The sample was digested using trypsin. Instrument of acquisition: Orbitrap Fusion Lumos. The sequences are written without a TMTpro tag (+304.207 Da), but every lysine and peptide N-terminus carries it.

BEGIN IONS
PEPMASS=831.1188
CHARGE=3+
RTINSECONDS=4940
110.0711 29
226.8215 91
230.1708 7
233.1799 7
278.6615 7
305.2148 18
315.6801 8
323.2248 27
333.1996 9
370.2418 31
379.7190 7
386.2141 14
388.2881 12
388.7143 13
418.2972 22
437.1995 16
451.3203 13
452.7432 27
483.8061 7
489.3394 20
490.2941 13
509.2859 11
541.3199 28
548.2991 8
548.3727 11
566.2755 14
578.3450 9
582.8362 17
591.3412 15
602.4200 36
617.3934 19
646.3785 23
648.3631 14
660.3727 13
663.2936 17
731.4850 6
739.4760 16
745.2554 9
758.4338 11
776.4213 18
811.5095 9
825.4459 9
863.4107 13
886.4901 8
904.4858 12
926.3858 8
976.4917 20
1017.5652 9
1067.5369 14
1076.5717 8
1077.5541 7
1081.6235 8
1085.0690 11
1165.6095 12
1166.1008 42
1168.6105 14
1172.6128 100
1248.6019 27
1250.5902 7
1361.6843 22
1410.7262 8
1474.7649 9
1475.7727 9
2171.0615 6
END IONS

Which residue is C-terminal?
R, that is, arginine.

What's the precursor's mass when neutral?
Take the m/z, subtract 1.00728, multiply what remains by 3, and you get 2490.335 Da.

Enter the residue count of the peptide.
Residue count: 19.

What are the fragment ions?
437.1995 (y3), 663.2936 (y5), 863.4107 (y7), 976.4917 (y8), 1172.6128 (y10), 1410.7262 (y12), 418.2972 (b1), 489.3394 (b2), 602.4200 (b3), 739.4760 (b4), 370.2418 (b4++), 483.8061 (b6++), 1081.6235 (b7), 541.3199 (b7++), 660.3727 (b9++), 758.4338 (b11++), 582.8362 (b8-H2O++), 825.4459 (parent-NH3+++), 110.0711 (imm. H), 305.2148 (tag ion)

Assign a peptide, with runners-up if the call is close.
IAIHLNDTHPVLSIPEMMR
Confidence: very high, 99%

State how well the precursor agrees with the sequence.
The calculated m/z equals 831.1210; accordingly, the error equals -2.6 ppm.